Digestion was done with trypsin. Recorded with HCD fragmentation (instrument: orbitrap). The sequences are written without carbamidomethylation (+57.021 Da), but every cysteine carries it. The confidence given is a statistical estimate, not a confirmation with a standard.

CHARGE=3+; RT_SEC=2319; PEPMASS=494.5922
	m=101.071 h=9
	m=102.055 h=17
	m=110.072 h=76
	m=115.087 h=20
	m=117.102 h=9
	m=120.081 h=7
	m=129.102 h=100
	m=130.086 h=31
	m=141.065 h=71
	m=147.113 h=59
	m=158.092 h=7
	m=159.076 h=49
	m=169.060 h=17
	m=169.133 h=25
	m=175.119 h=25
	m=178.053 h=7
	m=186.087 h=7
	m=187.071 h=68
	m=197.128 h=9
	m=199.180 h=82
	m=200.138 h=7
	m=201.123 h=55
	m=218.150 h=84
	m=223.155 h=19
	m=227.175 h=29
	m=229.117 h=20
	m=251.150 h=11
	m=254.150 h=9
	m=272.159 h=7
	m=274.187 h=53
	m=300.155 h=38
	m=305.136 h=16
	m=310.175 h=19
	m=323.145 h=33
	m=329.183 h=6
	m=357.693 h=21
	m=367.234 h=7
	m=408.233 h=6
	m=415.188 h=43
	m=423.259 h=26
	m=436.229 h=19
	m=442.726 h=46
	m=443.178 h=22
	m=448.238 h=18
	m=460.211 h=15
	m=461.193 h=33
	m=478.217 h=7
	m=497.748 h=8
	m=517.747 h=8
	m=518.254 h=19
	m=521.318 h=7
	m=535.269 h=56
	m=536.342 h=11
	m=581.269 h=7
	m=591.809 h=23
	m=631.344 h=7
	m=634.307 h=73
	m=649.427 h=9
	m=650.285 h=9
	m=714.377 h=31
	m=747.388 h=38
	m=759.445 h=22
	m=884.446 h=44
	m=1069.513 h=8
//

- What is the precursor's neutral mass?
  The expression (m/z − 1.00728) × 3 evaluates to 1480.755 Da.

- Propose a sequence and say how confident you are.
  ADLIGQHIGETEAK, 0.99

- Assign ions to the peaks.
  immonium Q 101.07
immonium E 102.06
immonium H 110.07
y1-H2O 129.10
y1-NH3 130.09
y1 147.11
int(GQ-CO) 158.09
a2 159.08
b2-H2O 169.06
int(GQ) 186.09
b2 187.07
int(LI-CO) 199.18
y2-H2O 200.14
y2-NH3 201.12
y2 218.15
int(HI-CO) 223.16
int(LI) 227.18
int(DL) 229.12
int(HI) 251.15
a3 272.16
b3 300.16
int(GQH) 323.15
y3-H2O 329.18
int(IGQH) 436.23
y8++ 442.73
y4 448.24
y9-H2O++ 497.75
y10++ 535.27
y11++ 591.81
y6 634.31
y7 747.39
y8 884.45

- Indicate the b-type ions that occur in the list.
  b2 and b3.

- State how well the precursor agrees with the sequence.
  The expected m/z is 494.5913, making the error +1.8 ppm.

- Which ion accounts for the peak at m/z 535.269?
  The peak at m/z 535.269 is the ion y10++, which here means the last 10 residues (GQHIGETEAK), charge 2+.

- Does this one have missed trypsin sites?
  No missed sites.